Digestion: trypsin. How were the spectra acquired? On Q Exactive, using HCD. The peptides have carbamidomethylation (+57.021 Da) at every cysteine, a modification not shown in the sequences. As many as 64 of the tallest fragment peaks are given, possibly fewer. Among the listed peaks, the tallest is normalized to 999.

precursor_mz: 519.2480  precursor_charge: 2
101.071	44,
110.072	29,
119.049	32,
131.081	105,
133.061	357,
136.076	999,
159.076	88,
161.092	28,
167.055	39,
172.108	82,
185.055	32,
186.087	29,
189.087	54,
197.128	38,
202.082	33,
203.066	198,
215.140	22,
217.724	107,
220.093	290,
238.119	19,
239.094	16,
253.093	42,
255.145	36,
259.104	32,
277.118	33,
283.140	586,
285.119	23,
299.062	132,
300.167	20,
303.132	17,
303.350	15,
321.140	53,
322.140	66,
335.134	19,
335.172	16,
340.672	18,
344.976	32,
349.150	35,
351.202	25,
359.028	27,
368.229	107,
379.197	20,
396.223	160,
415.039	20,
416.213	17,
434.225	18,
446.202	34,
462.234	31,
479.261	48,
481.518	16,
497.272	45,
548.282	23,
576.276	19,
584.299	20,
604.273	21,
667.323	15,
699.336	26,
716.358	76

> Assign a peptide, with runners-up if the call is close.
SAYPGQITSN (prob. 0.99)

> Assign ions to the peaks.
Imm-Q = 101.071, a2 = 131.081, y1 = 133.061, Imm-Y = 136.076, b2 = 159.076, internal TS-CO = 161.092, internal GQ = 186.087, internal TS = 189.087, internal IT-H2O = 197.128, y2-H2O = 202.082, y2-NH3 = 203.066, internal IT = 215.140, y2 = 220.093, internal PGQ = 283.140, y3-H2O = 303.132, y3 = 321.140, b3 = 322.140, internal PGQI = 396.223, y4-H2O = 416.213, y4 = 434.225, internal YPGQ = 446.202, internal PGQIT = 497.272, a6 = 576.276, b6 = 604.273, y7 = 716.358

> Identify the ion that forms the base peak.
The m/z 136.076 peak is Imm-Y, meaning the immonium ion of tyrosine.

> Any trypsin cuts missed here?
It has none.

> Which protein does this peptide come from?
Serine protease 1 (PRSS1, P00760, Bos taurus), residues 173 to 182.